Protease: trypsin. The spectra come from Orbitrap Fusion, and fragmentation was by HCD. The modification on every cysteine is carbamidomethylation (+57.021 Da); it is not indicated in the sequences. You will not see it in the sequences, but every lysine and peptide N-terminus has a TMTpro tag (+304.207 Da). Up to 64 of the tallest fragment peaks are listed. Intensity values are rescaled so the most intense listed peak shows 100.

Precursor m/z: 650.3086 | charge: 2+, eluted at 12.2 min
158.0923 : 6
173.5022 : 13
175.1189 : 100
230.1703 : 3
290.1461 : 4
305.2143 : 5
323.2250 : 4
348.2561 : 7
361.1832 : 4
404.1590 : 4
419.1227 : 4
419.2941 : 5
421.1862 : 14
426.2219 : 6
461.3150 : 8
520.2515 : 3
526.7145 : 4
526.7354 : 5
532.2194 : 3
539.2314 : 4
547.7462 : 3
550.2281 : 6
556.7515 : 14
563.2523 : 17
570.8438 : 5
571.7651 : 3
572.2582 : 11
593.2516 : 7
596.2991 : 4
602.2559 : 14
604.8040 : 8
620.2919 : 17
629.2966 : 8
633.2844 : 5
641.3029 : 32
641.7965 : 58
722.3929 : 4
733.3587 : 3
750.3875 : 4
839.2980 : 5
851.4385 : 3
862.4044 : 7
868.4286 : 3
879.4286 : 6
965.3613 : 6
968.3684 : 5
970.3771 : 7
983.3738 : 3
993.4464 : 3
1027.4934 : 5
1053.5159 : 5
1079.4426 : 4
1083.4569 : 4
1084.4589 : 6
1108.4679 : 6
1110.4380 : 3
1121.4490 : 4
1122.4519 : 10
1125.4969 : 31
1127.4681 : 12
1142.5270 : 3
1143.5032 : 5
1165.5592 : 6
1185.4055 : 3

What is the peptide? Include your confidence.
RCEEMDR
Probability: 0.95

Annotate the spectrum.
y1 (175.1189), prec-NH3++ (641.7965), prec-H2O++ (641.3029), b6 (1125.4969), b6++ (563.2523), y3 (421.1862), b1 (461.3150), b4-NH3 (862.4044), b6-NH3 (1108.4679), y1-NH3 (158.0923), b4 (879.4286), y4 (550.2281), whole tag (305.2143), y6 (839.2980), a3 (722.3929), int. CEE (419.1227), y3-NH3 (404.1590), b3 (750.3875), y2 (290.1461), a4 (851.4385), y4-H2O (532.2194), b5-NH3 (993.4464), b3-NH3 (733.3587)

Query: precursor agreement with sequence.
The m/z should be 650.3089 in theory, so the error is -0.4 ppm.